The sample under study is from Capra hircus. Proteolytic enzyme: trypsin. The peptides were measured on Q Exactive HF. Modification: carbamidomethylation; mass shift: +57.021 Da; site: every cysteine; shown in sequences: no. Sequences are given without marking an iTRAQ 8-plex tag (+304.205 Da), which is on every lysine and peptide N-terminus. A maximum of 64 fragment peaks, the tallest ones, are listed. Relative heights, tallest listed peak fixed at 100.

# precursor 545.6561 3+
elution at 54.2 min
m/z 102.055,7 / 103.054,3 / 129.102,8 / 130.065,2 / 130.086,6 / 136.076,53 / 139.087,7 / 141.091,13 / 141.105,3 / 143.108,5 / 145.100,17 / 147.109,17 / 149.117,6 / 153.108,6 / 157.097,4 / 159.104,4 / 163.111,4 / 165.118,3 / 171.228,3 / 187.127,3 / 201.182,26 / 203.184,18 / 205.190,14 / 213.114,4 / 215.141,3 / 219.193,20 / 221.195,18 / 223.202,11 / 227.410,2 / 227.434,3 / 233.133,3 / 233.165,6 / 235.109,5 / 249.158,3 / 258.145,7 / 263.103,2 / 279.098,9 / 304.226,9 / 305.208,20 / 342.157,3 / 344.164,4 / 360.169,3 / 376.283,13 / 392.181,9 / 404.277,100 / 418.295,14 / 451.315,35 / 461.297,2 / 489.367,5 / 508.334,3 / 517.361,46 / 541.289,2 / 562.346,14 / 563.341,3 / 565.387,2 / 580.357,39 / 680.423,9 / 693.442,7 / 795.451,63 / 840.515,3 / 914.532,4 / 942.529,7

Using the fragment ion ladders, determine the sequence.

The precursor at m/z 545.6561, charge 3+, has a neutral mass of 1633.946 Da.

We read the y series from the C-terminus, starting from water plus a proton (19.018):
y1 451.315: +432.297 = K(+304.21)
y2 580.357: +129.042 = E
y3 693.442: +113.085 = L/I
y4 840.515: +147.073 = F
The gap from the last y ion to the whole peptide (MH+) is 794.44, which corresponds to a gap of unknown composition

b series, read from the N-terminus, beginning at a proton (1.007):
b1 404.277: +403.270 = V with the terminal +304.21
b2 517.361: +113.084 = L/I
b3 680.423: +163.062 = Y
b4 795.451: +115.028 = D

The spectrum matches VIYDFIEK, whose calculated mass is 1633.954 Da. Note that the steps do not separate L from I.

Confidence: 0.99
Peak assignments: E immonium 102.055, Y immonium 136.076, internal-DF 263.103, internal-YD 279.098, a1 376.283, internal-IYD 392.181, b1 404.277, y1 451.315, a2 489.367, b2 517.361, y2-18 562.346, y2 580.357, b3 680.423, y3 693.442, b4 795.451, y4 840.515